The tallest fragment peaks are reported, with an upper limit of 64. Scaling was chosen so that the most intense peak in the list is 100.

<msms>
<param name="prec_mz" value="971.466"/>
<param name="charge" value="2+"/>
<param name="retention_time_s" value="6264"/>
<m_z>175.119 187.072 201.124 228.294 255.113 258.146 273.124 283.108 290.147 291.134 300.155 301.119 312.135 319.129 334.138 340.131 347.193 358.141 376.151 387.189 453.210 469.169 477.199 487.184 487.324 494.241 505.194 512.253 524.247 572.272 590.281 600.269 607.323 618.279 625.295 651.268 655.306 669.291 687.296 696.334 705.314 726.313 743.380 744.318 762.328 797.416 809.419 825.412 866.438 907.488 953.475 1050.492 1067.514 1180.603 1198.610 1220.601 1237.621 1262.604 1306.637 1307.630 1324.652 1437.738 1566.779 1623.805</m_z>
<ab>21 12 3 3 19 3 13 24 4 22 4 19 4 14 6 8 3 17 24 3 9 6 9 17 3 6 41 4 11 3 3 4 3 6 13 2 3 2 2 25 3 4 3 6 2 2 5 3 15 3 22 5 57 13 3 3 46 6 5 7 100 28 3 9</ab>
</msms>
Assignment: [+42.0106]-EFGEISGINSGIATAYDR - favoured, 65%
Fragment annotation: 175.119 -> y1+ +R; 290.147 -> y2+ +D; 453.210 -> y3+ +Y; 524.247 -> y4+ +A; 625.295 -> y5+ +T; 696.334 -> y6+ +A; 809.419 -> y7+ +I; 866.438 -> y8+ +G; 953.475 -> y9+ +S; 1067.514 -> y10+ +N; 1180.603 -> y11+ +I; 1237.621 -> y12+ +G; 1324.652 -> y13+ +S; 1437.738 -> y14+ +I; 1566.779 -> y15+ +E; 1623.805 -> y16+ +G; 319.129 -> b2+ +[+42.0106]-EF; 376.151 -> b3+ +G; 505.194 -> b4+ +E; 618.279 -> b5+ +I; 705.314 -> b6+ +S; 762.328 -> b7+ +G; 273.124 -> y2-NH3+; 1050.492 -> y10-NH3+; 1220.601 -> y12-NH3+; 1306.637 -> y13-H2O+; 1307.630 -> y13-NH3+; 301.119 -> b2-H2O+; 358.141 -> b3-H2O+; 487.184 -> b4-H2O+; 600.269 -> b5-H2O+; 687.296 -> b6-H2O+; 744.318 -> b7-H2O+; 291.134 -> a2+; 477.199 -> a4+; 590.281 -> a5+; 187.072 -> int. GE; 201.124 -> int. IS; 258.146 -> int. ISG; 300.155 -> int. GEI; 334.138 -> int. FGE; 387.189 -> int. GEIS

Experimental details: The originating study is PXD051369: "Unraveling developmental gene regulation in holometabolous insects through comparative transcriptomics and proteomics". Derived from Bombyx mori. Experimental condition: material: whole animal; time: pupa, day 3 post-pupation; stage: pupa. Protein cleavage by trypsin. Setup: Orbitrap Exploris 480, HCD.